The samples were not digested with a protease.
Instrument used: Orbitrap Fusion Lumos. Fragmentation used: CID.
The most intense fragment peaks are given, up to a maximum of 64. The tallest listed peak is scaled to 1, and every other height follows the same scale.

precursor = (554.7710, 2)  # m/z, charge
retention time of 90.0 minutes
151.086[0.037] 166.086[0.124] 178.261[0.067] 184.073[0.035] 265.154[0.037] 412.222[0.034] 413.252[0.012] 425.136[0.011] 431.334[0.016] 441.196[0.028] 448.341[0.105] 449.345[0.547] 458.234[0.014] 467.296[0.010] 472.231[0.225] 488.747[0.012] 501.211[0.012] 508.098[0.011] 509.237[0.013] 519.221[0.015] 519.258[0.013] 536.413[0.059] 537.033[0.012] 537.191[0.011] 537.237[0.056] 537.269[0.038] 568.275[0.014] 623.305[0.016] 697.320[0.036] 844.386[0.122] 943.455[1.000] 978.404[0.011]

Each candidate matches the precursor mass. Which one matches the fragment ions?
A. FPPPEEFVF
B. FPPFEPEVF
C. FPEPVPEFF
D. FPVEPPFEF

Candidate A.

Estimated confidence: firm, 99%
Fragment ions: [(166.086, "y_1"), (265.154, "y_2"), (412.222, "y_3"), (568.275, "b_5"), (697.320, "b_6"), (844.386, "b_7"), (943.455, "b_8")]